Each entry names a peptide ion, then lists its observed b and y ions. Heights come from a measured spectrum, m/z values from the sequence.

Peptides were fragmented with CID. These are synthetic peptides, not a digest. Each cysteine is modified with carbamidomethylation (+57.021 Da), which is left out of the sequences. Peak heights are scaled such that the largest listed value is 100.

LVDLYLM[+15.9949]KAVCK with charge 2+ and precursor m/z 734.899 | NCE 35
213.160:3 b2,
307.143:45 y2,
328.187:39 b3,
406.212:21 y3,
433.235:4 y7 2+,
441.271:14 b4,
477.249:35 y4,
496.778:2 b8 2+,
514.767:11 y8 2+,
532.296:6 b9 2+,
571.309:76 y9 2+,
581.831:2 b10 2+,
604.334:23 b5,
605.344:34 y5,
628.823:100 y10 2+,
678.357:22 y11 2+,
717.418:46 b6,
752.379:34 y6,
864.454:13 b7,
865.463:72 y7,
992.549:10 b8,
1028.527:68 y8,
1063.586:30 b9,
1141.611:12 y9,
1162.654:58 b10,
1256.638:25 y10,
1322.685:13 b11,
1355.706:1 y11

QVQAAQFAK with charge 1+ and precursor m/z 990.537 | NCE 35
356.193:15 b3,
365.218:28 y3,
427.230:10 b4,
493.277:55 y4,
498.267:27 b5,
564.314:63 y5,
626.326:38 b6,
635.351:74 y6,
763.410:53 y7,
773.394:53 b7,
844.431:100 b8,
862.478:19 y8

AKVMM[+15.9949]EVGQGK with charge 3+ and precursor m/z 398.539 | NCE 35
147.113:2 y1,
150.108:1 b3 2+,
195.111:1 y4 2+,
200.139:4 b2,
204.134:1 y2,
215.628:1 b4 2+,
244.645:2 y5 2+,
289.145:4 b5 2+,
299.208:1 b3,
309.166:1 y6 2+,
332.193:2 y3,
353.667:6 b6 2+,
382.684:9 y7 2+,
389.214:100 y4,
403.201:1 b7 2+,
430.248:6 b4,
431.712:2 b8 2+,
448.204:2 y8 2+,
488.283:11 y5,
495.741:2 b9 2+,
497.738:10 y9 2+,
561.786:2 y10 2+,
577.284:2 b5,
617.325:4 y6,
706.326:9 b6,
764.361:1 y7,
805.395:1 b7,
862.416:1 b8,
895.401:1 y8,
990.475:1 b9

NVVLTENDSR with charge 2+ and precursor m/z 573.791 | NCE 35
175.119:1 y1,
214.119:25 b2,
262.151:4 y2,
313.187:47 b3,
361.159:1 y6 2+,
377.178:2 y3,
417.701:1 y7 2+,
426.271:23 b4,
467.235:13 y8 2+,
491.221:11 y4,
516.770:2 y9 2+,
527.319:10 b5,
620.263:20 y5,
656.361:4 b6,
721.311:59 y6,
770.404:2 b7,
834.395:85 y7,
885.431:6 b8,
933.464:100 y8,
972.463:1 b9,
1032.532:1 y9

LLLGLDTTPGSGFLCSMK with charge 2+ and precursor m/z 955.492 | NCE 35
278.153:1 y2,
340.259:1 b3,
365.185:2 y3,
397.281:2 b4,
510.365:3 b5,
525.216:4 y4,
542.252:1 y10 2+,
625.392:5 b6,
638.300:3 y5,
643.299:1 y12 2+,
700.813:1 y13 2+,
726.440:5 b7,
757.355:1 y14 2+,
785.368:1 y6,
785.866:4 y15 2+,
827.487:16 b8,
842.390:22 y7,
842.408:22 y16 2+,
898.950:1 y17 2+,
924.540:5 b9,
929.422:3 y8,
981.562:1 b10,
986.443:3 y9,
1068.594:2 b11,
1083.496:100 y10,
1125.615:1 b12,
1184.544:17 y11,
1272.683:2 b13,
1285.592:13 y12,
1385.767:2 b14,
1400.618:16 y13,
1513.703:2 y14,
1545.798:2 b15,
1570.724:4 y15,
1632.830:1 b16,
1683.808:1 y16,
1763.871:1 b17